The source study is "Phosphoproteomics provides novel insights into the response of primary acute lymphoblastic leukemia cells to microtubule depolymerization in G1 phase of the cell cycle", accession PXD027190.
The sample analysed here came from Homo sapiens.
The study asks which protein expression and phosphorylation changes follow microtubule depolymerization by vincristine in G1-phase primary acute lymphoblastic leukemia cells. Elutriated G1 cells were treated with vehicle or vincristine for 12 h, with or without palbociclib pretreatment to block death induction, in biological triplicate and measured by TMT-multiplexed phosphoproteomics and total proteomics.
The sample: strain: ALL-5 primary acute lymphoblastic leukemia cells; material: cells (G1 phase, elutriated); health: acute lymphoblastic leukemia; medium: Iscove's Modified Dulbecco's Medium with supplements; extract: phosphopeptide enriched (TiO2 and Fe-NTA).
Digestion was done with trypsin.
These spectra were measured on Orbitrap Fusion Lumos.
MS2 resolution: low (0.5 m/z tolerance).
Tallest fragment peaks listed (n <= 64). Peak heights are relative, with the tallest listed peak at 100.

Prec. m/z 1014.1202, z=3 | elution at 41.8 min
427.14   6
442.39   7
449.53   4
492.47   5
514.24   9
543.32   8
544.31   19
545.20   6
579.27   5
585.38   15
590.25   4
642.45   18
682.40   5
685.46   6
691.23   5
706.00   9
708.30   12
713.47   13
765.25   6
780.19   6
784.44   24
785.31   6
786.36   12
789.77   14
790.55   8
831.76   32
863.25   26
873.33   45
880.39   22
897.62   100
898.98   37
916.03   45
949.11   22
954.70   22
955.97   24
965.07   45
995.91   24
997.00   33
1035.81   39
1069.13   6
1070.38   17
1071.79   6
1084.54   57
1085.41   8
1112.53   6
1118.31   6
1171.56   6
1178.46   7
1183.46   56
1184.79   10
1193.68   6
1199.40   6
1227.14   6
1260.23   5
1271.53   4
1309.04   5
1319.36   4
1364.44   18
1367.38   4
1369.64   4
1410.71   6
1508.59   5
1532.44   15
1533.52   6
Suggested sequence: [+229.1629]-IVTVAAISQDS[+79.9663]NPAT[+79.9663]PNVSTNM[+15.9949]EEF, medium, 70%; else [+229.1629]-IVTVAAIS[+79.9663]QDSNPAT[+79.9663]PNVSTNM[+15.9949]EEF, very low, 25%
Protein: Transcription factor Sp4 (SP4, Q02446); Species: Homo sapiens; Precursor neutral mass: 3039.339 Da
Assignments under the best match:
  442.39 b2
  543.32 b3
  642.45 b4
  685.46 a5
  706.00 b12-98(2+)
  713.47 b5
  784.44 b6
  785.31 b6 iso1
  786.36 y6
  789.77 b14-98(2+)
  873.33 y7
  880.39 b15-98(2+)
  897.62 b7
  955.97 y16-18(2+)
  1035.81 b18-98(2+)
  1084.54 b18(2+)
  1112.53 b9
  1178.46 b20(2+)
  1183.46 y10
  1260.23 b22-98(2+)
  1309.04 b22(2+)
  1364.44 y11
  1410.71 b12-98
  1508.59 b12
  1532.44 y13
  1533.52 y13 iso1